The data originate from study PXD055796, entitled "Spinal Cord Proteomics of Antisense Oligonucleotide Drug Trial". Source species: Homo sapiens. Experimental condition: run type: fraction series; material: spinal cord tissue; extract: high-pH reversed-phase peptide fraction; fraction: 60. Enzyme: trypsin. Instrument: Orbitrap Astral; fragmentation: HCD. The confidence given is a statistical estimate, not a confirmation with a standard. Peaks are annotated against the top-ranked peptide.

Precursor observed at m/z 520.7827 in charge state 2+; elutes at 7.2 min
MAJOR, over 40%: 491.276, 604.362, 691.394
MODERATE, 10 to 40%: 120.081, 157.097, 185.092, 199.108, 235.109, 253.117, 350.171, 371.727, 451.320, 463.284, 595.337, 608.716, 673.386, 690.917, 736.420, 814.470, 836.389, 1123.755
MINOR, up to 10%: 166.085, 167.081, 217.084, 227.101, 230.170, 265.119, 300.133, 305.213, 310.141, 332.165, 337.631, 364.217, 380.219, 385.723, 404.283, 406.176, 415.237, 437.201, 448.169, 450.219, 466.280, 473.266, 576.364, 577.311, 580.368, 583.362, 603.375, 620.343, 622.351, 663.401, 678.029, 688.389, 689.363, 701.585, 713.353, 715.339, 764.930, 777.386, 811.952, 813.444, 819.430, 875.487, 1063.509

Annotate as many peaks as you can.
166.085 y1; 253.117 y2; 350.171 y3; 437.201 y4; 491.276 b2; 604.362 b3; 691.394 b4; 875.487 b6; 235.109 y2-H2O; 332.165 y3-H2O; 473.266 b2-H2O; 673.386 b4-H2O; 463.284 a2; 576.364 a3; 663.401 a4; 157.097 SP-CO internal; 167.081 SP-H2O internal; 185.092 SP internal; 120.081 immonium F; 305.213 cleaved tag

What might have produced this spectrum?
(+304.21)-GELSPSF
Chance of being right: 95%

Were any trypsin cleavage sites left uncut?
No missed sites.